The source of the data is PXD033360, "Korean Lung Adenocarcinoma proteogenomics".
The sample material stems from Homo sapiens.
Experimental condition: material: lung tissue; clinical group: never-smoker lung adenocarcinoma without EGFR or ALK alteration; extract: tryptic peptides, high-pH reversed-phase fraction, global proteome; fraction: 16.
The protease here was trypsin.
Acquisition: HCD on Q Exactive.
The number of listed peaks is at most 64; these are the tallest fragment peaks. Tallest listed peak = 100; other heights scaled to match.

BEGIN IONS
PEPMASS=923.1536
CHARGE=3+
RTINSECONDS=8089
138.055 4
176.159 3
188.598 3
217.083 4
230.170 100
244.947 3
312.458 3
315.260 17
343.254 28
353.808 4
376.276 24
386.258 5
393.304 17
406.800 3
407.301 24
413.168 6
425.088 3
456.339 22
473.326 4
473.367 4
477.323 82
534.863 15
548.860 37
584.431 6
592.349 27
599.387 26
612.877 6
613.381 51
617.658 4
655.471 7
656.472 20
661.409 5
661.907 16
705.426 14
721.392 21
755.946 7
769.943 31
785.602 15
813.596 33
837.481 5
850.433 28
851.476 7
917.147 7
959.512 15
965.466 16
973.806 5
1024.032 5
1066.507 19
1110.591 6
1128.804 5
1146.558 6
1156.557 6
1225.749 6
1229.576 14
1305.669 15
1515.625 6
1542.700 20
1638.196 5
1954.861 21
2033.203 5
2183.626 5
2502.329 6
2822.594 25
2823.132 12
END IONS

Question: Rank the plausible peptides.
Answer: (+229.16)-LLK(+229.16)PGEEPSEYTDEEDTK(+229.16)
Certainty: 99%

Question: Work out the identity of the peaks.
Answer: {"int. SE": 217.083, "intact tag": 230.170, "a1": 315.260, "b1": 343.254, "y1": 376.276, "b3^2+": 407.301, "int. PGEE": 413.168, "b2": 456.339, "y2": 477.323, "b6^2+": 548.860, "y3": 592.349, "b7^2+": 613.381, "b8^2+": 661.907, "b9^2+": 705.426, "y4": 721.392, "b10^2+": 769.943, "a3": 785.602, "b3": 813.596, "y5": 850.433, "b11^2+": 851.476, "prec-H2O^3+": 917.147, "b13^2+": 959.512, "y6": 965.466, "b14^2+": 1024.032, "y7": 1066.507, "y16^2+": 1156.557, "b7": 1225.749, "y8": 1229.576, "y11": 1542.700, "y15": 1954.861}